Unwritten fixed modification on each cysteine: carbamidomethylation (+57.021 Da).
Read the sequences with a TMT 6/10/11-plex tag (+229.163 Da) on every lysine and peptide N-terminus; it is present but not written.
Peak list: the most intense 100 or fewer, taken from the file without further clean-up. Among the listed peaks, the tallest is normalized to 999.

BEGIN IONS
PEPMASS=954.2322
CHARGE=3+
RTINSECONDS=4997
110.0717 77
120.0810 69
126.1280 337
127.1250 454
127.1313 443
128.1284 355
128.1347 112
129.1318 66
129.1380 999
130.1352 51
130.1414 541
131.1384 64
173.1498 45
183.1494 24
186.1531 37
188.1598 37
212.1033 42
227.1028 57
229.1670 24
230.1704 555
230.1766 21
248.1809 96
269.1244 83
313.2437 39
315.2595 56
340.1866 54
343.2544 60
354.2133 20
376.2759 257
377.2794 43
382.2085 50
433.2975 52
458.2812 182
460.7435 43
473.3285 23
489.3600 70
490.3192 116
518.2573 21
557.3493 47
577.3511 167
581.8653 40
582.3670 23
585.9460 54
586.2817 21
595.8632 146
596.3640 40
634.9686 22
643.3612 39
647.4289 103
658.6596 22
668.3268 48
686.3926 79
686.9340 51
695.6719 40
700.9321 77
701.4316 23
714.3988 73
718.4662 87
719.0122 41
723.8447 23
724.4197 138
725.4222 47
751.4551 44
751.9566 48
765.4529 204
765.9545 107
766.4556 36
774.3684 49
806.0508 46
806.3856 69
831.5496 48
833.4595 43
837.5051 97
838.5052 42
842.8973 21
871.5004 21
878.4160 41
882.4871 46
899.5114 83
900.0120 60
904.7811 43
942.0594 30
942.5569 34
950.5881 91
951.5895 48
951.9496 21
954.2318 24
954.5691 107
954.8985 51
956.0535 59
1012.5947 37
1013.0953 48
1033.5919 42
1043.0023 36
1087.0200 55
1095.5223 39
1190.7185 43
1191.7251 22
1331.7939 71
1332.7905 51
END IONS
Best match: LDVEFKPLEPNGILLFSGGK - confident
Cleavages seen: 16 of 19; From protein: Basement membrane-specific heparan sulfate proteoglycan core protein (Hspg2, Q05793); Organism: Mus musculus; Measured neutral mass: 2859.675 Da
Peak labels: 120.0810 is imm F, 126.1280 is reporter, 127.1250 is reporter, 127.1313 is reporter, 128.1284 is reporter, 128.1347 is reporter, 129.1318 is reporter, 129.1380 is reporter, 130.1352 is reporter, 130.1414 is reporter, 131.1384 is reporter, 212.1033 is internal PN, 227.1028 is internal EP, 230.1704 is tag ion, 269.1244 is internal PNG, 315.2595 is a1, 340.1866 is internal PLE, 343.2544 is b1, 376.2759 is y1, 377.2794 is y1+i, 382.2085 is internal PNGI, 433.2975 is y2, 458.2812 is b2, 490.3192 is y3, 557.3493 is b3, 577.3511 is y4, 595.8632 is b6^2, 596.3640 is b6^2+i, 686.3926 is b4, 700.9321 is b8^2, 701.4316 is b8^2+i, 724.4197 is y5, 725.4222 is y5+i, 765.4529 is b9^2, 765.9545 is b9^2+i, 766.4556 is b9^2+2i, 833.4595 is b5, 837.5051 is y6, 838.5052 is y6+i, 899.5114 is b12^2, 900.0120 is b12^2+i, 950.5881 is y7, 951.5895 is y7+i, 954.2318 is precursor^3, 956.0535 is b13^2, 1012.5947 is b14^2, 1013.0953 is b14^2+i, 1190.7185 is b6, 1191.7251 is b6+i, 1331.7939 is y11, 1332.7905 is y11+i

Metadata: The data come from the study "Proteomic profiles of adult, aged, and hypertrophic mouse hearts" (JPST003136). Derived from Mus musculus. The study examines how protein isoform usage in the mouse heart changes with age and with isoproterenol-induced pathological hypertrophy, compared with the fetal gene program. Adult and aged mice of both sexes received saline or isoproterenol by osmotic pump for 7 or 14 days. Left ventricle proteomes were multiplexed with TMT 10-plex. Recorded for this sample: strain: C57BL/6J; material: heart left ventricle. Proteins were cut into peptides with trypsin. The measurements used Q Exactive as the mass spectrometer and HCD for fragmentation.